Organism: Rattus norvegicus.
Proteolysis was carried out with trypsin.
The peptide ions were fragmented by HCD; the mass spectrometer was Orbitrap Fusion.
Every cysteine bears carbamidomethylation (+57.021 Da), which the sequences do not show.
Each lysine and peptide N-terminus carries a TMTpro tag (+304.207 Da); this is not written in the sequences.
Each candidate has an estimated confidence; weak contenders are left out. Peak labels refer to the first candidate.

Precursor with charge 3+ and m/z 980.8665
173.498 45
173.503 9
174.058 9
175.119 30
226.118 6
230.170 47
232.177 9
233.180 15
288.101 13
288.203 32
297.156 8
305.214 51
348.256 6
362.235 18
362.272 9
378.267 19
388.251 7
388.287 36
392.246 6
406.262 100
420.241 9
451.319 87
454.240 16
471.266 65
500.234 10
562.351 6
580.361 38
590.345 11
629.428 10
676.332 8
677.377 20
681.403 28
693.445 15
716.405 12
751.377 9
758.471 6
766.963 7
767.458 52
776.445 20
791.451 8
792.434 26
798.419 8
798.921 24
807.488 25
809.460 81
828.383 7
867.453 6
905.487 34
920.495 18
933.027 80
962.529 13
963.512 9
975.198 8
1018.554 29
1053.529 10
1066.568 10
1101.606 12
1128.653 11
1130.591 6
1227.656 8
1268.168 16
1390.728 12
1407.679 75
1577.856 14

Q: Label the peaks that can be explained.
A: {"175.119": "y1", "226.118": "internal-PQ", "297.156": "internal-PAQ", "305.214": "tag ion", "378.267": "a1", "406.262": "b1", "454.240": "y4-17", "471.266": "y4", "500.234": "internal-PSSVE", "562.351": "a3", "590.345": "b3", "629.428": "internal-PVK", "677.377": "b4", "681.403": "y6", "758.471": "internal-EPVK", "767.458": "b9(2+)", "776.445": "b5", "792.434": "y7-17", "809.460": "y7", "905.487": "b6", "920.495": "y13(2+)", "975.198": "precursor-17(3+)", "1018.554": "y15(2+)", "1053.529": "y9", "1066.568": "b14(2+)", "1101.606": "b8", "1130.591": "b15(2+)", "1268.168": "y20(2+)", "1407.679": "y12"}

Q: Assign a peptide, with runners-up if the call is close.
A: TPSSVEPVKPQEEDQPIPAQR
Estimated confidence: 0.99

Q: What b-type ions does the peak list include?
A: b1, b3, b4, b5, b6, b8, b9, b14 and b15.

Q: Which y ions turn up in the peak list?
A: y1, y4, y6, y7, y9, y12, y13, y15 and y20.